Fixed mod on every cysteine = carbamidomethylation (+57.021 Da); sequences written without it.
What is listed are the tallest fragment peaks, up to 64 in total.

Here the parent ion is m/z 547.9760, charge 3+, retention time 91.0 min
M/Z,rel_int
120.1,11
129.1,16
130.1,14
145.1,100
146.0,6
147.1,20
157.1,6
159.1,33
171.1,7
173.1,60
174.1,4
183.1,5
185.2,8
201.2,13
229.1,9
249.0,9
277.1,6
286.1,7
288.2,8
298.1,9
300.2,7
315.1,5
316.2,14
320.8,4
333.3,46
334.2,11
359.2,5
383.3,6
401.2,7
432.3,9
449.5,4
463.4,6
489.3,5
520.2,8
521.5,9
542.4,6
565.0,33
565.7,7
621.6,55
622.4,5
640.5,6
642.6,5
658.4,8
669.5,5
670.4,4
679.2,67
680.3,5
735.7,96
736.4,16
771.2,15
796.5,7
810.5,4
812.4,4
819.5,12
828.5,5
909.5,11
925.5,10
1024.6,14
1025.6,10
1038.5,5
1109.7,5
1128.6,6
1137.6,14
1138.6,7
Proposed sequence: TALDISGRPWLVWK, 0.99
Mods: none; Chemical formula: C78H120N20O19; Precursor error: +1.4 ppm; Intensity explained: 69%; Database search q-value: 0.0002; Order taken from the database: P9-L11
Identified fragments: 129.1 is y1-H2O, 145.1 is a2, 147.1 is y1, 159.1 is Imm-W, 173.1 is b2, 201.2 is b4^2, 286.1 is b3, 315.1 is y2-H2O, 316.2 is y2-NH3, 320.8 is b7-H2O^2, 333.3 is y2, 401.2 is b4, 432.3 is y3, 521.5 is y8^2, 565.0 is y9^2, 621.6 is y10^2, 658.4 is b7, 679.2 is y11^2, 735.7 is y12^2, 771.2 is y13^2, 810.5 is y6-H2O, 828.5 is y6, 1024.6 is y8-NH3, 1025.6 is y8-NH3 isotope, 1128.6 is y9

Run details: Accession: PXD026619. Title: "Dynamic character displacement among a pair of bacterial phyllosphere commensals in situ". Species listed for the study: Rhizobium sp. Leaf68 and Sphingomonas sp. Leaf257. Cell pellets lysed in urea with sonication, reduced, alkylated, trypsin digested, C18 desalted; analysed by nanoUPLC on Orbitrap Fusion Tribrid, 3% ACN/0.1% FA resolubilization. The protease here was trypsin. The spectra come from Orbitrap Fusion, and fragmentation was by HCD. The fragment scans are low resolution (about ±0.5 m/z).